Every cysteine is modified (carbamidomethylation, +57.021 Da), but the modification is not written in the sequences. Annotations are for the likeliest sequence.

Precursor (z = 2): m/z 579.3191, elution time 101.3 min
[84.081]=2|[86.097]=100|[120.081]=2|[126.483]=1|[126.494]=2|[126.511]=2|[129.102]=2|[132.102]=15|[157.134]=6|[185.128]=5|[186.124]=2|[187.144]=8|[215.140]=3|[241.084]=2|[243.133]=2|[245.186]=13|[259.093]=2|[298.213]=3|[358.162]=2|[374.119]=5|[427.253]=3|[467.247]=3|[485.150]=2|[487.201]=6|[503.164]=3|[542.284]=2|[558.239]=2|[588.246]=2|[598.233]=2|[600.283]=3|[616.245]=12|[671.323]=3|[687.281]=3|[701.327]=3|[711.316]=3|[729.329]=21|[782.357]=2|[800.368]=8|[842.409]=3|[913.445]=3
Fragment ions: 86.097 is Imm-L/I; 132.102 is y1; 157.134 is LA-CO internal; 185.128 is LA internal; 215.140 is a2; 243.133 is b2; 245.186 is y2; 259.093 is EE internal; 298.213 is y3-H2O; 358.162 is b3; 374.119 is EDE internal; 427.253 is EILA internal; 487.201 is b4; 503.164 is EDEE internal; 588.246 is a5; 598.233 is b5-H2O; 616.245 is b5; 711.316 is b6-H2O; 729.329 is b6; 842.409 is b7; 913.445 is b8
Ranking:
#1 IEDEEILAIL | firm, 99%
Error: +0.8 ppm
Cleavages seen: 8 of 9
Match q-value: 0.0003
Neutral mass: 1156.624 Da
Order not shown by the fragments: I1-E2

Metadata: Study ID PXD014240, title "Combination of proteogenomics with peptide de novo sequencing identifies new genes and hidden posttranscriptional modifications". The sample under study is from Sordaria macrospora. Recorded for this sample: strain: R19027 (wild type); genotype: wild type; genome: PRJNA391581; material: mycelium; time: 7 days; medium: BMM liquid medium; method: trypsin digestion, pH 8. Digestion protease: trypsin.